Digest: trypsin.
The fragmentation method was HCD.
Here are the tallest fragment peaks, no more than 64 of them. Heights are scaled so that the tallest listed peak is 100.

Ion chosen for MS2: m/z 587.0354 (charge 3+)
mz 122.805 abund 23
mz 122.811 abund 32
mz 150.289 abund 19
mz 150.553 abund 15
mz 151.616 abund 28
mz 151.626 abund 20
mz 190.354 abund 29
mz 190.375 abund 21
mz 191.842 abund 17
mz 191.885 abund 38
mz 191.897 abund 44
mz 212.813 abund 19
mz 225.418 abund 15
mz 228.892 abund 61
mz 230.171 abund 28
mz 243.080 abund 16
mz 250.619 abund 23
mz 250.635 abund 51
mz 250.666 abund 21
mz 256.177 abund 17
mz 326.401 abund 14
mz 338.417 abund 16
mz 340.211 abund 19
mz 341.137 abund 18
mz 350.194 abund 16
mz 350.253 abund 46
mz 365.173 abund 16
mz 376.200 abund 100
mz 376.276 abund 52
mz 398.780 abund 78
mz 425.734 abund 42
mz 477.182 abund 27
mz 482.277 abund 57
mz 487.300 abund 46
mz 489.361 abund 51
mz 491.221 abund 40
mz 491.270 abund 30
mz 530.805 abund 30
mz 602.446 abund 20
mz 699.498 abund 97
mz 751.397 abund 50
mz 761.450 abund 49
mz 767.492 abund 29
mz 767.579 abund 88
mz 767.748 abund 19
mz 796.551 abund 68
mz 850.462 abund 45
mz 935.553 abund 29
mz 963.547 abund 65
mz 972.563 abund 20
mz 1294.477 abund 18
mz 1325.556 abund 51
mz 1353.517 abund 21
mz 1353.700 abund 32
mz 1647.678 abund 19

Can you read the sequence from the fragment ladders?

The 3+ precursor ion, m/z 587.0354, has neutral mass 1758.084 Da.

Stepping through the y ions from the C-terminus, beginning from water plus a proton (19.018):
y1 376.276: +357.258 = K(+229.16)
y2 489.361: +113.085 = L/I
y3 602.446: +113.085 = L/I
y4 699.498: +97.052 = P
y5 796.551: +97.053 = P
Mass difference, last y ion to MH+: 962.54 = a gap (residues unknown)

b-ion series, N-terminus onward, starting at 1.007 (a proton):
b ion 751.397: +750.390 = a gap (residues unknown)
b ion 850.462: +99.065 = V
b ion 963.547: +113.085 = L/I

What the steps support is <gap 750.390>VLPPLLK[TMT6plex]; they leave the rest open. L = Leu or Ile.

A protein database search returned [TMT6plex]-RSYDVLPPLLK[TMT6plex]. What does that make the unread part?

750.390: [TMT6plex]-RSYD, 750.386 by calculation
The whole peptide comes to 1758.081 Da, against 1758.084 measured.

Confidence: 99%
Peak identities: {"b4++": 376.200, "y4+": 699.498, "y5++": 398.780, "y5+": 796.551, "b6+": 963.547, "b6++": 482.277, "y1+": 376.276, "y2+": 489.361, "b4+": 751.397, "y4++": 350.253, "b5+": 850.462, "b5++": 425.734, "b7++": 530.805, "a6+": 935.553, "cleaved tag": 230.171, "y3+": 602.446}